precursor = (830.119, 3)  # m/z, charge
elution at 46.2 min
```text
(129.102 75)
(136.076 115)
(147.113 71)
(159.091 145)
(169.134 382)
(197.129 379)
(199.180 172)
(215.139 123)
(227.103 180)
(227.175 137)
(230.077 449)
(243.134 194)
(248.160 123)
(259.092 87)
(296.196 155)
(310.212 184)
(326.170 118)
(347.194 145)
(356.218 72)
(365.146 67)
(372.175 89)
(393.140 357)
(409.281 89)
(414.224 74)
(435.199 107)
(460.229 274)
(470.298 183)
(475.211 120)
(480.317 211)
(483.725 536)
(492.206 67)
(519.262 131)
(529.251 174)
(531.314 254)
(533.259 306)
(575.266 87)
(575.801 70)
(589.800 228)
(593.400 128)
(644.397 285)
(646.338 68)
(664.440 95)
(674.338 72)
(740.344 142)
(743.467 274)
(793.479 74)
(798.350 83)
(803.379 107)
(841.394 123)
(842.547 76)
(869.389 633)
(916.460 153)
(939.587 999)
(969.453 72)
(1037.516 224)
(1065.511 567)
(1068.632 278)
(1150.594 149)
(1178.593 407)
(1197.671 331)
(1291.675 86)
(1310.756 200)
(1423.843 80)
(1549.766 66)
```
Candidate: AWRDPNEPVLLEEPVVLALAEK
Match confidence: firm, 99%
Close rivals: -
Bond coverage: 15 of 21
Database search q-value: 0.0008
Fragment annotation:
ion	m/z
y1 +K	147.113
y3 +AE	347.194
y5 +AL	531.314
y6 +L	644.397
y7 +V	743.467
y9 +PV	939.587
y9++	470.298
y10 +E	1068.632
y11 +E	1197.671
y12 +L	1310.756
y13 +L	1423.843
b3 +AWR	414.224
b4 +D	529.251
b6 +PN	740.344
b7 +E	869.389
b7++	435.199
b8++ +P	483.725
b9 +V	1065.511
b9++	533.259
b10 +L	1178.593
b10++	589.800
b11 +L	1291.675
b11++	646.338
b13 +EE	1549.766
y1-H2O	129.102
b8-NH3++	475.211
a7	841.394
a9	1037.516
a10	1150.594
internal PV-CO	169.134
internal PV	197.129
internal LL-CO	199.180
internal LE-CO	215.139
internal EP	227.103
internal LL	227.175
internal LE	243.134
internal EE	259.092
internal PVV	296.196
internal PVL	310.212
internal EPV	326.170
internal LLE	356.218
internal LEE	372.175
internal PVVL	409.281
internal PVVLA	480.317
internal PVVLAL	593.400
imm. W	159.091

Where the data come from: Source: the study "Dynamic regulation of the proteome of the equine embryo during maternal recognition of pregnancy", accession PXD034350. Species: Equus caballus. Recorded for this sample: material: embryo (conceptus). Enzymatic digestion was performed using trypsin. Tandem mass spectra were obtained on Q Exactive HF by means of HCD fragmentation.